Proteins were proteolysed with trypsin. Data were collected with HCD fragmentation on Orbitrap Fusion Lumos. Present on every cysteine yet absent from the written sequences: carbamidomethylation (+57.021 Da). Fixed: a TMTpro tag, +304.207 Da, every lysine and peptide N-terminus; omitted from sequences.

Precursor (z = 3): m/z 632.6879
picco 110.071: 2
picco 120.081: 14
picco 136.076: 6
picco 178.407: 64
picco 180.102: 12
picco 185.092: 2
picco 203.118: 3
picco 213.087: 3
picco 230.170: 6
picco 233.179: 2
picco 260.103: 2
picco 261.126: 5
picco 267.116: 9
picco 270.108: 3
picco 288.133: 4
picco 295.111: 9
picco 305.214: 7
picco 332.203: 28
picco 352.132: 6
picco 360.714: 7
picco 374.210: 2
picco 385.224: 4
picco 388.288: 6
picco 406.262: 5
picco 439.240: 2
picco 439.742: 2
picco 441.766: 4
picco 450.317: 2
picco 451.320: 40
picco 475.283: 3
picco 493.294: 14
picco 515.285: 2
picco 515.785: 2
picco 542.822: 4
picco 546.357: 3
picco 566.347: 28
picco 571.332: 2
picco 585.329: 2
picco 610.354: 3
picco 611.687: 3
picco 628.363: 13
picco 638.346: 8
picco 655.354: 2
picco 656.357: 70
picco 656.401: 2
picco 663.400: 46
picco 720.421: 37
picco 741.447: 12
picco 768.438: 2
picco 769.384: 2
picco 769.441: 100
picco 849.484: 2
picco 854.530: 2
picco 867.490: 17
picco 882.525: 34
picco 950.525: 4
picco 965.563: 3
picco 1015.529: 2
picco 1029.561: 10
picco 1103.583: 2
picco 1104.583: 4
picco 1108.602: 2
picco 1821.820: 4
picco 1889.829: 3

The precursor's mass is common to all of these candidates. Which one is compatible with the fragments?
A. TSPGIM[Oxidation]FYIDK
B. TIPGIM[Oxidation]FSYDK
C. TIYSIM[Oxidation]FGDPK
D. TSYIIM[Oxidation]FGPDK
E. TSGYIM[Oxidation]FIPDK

Candidate D, TSYIIM[Oxidation]FGPDK.

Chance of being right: 0.99
Peak annotations: 120.081 [immonium F]; 136.076 [immonium Y]; 185.092 [int. PD-CO]; 213.087 [int. PD]; 261.126 [int. IM[Oxidation]]; 267.116 [int. M[Oxidation]F-CO]; 270.108 [int. GPD]; 295.111 [int. M[Oxidation]F]; 305.214 [cleaved tag]; 332.203 [y3²⁺]; 352.132 [int. M[Oxidation]FG]; 360.714 [y4²⁺]; 374.210 [int. IIM[Oxidation]]; 406.262 [b1]; 451.320 [y1]; 475.283 [b2-H2O]; 493.294 [b2]; 566.347 [y2]; 628.363 [a3]; 638.346 [b3-H2O]; 656.357 [b3]; 663.400 [y3]; 720.421 [y4]; 741.447 [a4]; 769.441 [b4]; 849.484 [y5-H2O]; 854.530 [a5]; 867.490 [y5]; 882.525 [b5]; 950.525 [y6-CH4SO]; 965.563 [b6-CH4SO]; 1029.561 [b6]